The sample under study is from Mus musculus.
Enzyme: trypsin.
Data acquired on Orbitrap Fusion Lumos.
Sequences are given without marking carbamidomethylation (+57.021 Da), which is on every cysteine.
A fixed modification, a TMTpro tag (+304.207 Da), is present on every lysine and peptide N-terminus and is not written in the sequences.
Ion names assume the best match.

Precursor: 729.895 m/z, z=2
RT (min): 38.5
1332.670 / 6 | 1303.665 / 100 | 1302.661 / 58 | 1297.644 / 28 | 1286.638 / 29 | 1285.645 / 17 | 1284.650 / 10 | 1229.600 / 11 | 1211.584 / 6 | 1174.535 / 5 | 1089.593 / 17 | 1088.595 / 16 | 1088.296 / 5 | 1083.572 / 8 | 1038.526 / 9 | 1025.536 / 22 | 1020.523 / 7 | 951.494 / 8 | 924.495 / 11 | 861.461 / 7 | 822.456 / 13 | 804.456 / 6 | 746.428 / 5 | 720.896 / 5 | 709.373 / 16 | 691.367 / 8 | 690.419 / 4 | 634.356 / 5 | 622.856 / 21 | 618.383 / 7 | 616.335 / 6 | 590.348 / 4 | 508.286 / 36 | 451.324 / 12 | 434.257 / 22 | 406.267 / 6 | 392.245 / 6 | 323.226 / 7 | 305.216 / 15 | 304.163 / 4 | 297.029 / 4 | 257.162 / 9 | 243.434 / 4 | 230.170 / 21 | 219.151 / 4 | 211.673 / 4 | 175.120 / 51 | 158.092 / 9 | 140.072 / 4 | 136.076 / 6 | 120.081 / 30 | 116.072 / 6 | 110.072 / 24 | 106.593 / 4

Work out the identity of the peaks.
  175.12 y1
  508.29 y4
  924.50 y8
  1025.54 y9
  434.26 b1
  709.37 b4
  822.46 b5
  951.49 b6
  1038.53 b7
  1284.65 b9
  158.09 y1-17
  257.16 y2-17
  691.37 b4-18
  804.46 b5-18
  1020.52 b7-18
  406.27 a1
  720.90 prec-18(2+)
  120.08 immonium F
  305.22 tag ion

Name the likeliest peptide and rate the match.
ETSSLESFVR (0.99)

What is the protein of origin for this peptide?
E3 ubiquitin-protein ligase HECTD1 (Hectd1, Q69ZR2), residues 1546 to 1555.

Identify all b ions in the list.
b1, b4, b5, b6, b7 and b9.

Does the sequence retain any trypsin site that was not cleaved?
No missed cleavages.